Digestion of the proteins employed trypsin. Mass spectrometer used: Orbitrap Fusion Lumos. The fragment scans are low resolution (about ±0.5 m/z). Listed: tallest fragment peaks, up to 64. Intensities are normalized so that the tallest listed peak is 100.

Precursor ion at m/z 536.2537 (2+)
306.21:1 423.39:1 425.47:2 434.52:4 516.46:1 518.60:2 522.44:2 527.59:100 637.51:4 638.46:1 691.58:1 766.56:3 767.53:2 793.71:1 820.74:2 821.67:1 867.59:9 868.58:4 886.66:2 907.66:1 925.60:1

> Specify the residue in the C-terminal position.
Lysine (K)

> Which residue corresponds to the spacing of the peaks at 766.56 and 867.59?
Measured gap 101.03 versus residue mass 101.05: a match to threonine (T).

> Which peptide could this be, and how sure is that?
{"GFTEVDFEK": "99%"}

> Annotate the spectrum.
527.59 (precursor-H2O^2), 867.59 (y7), 434.52 (y7^2), 868.58 (y7 isotope), 637.51 (y5), 766.56 (y6), 767.53 (y6 isotope), 638.46 (y5 isotope), 925.60 (b8), 423.39 (y3)

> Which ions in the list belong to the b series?
b8.

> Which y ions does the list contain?
y3, y5, y6 and y7.

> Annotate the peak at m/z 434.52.
m/z 434.52 is identified as y7^2, representing the last 7 residues (TEVDFEK), charge 2+.

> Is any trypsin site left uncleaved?
No.